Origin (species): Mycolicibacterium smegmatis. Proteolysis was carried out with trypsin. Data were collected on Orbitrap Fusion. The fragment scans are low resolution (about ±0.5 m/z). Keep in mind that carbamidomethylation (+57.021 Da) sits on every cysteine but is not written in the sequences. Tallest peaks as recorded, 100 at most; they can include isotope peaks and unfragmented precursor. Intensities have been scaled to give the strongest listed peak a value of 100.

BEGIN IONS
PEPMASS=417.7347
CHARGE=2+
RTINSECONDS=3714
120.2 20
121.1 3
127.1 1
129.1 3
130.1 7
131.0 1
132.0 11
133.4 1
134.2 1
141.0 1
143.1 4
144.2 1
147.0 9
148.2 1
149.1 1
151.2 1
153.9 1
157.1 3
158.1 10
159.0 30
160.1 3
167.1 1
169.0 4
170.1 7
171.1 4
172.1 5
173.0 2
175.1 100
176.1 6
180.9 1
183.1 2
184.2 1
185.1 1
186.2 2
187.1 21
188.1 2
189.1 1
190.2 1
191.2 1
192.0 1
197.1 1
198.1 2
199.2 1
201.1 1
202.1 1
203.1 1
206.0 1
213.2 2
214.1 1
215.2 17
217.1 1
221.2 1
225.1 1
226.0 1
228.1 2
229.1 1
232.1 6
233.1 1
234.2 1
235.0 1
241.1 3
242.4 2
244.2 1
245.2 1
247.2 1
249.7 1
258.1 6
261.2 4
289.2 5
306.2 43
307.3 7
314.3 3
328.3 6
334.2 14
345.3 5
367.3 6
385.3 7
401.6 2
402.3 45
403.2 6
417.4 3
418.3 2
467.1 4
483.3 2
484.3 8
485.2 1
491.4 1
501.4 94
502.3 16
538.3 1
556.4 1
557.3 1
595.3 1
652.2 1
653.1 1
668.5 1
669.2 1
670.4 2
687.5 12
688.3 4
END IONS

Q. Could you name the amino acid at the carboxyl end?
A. It is arginine (R).

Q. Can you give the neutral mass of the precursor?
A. Evaluating 2 × (m/z − 1.00728) gives 833.455 Da.

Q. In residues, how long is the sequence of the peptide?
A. 7 residues in total.

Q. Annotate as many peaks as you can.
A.
ion	m/z
y1	175.1
y2	232.1
y3	345.3
y4	402.3
y5	501.4
y6	687.5
b2	334.2
y1-H2O	157.1
y1-NH3	158.1
y2-NH3	215.2
y3-NH3	328.3
y4-NH3	385.3
y5-NH3	484.3
a2	306.2
Imm-W	159.0
y4 13C	403.2
y5-NH3 13C	485.2
y5 13C	502.3
y6 13C	688.3

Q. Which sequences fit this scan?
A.
- FWVGIGR (almost certain, 99%)

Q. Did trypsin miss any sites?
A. There are none.

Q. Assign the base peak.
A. m/z 175.1 is y1: the last residue (R), charge 1+.

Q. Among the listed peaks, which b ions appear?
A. b2.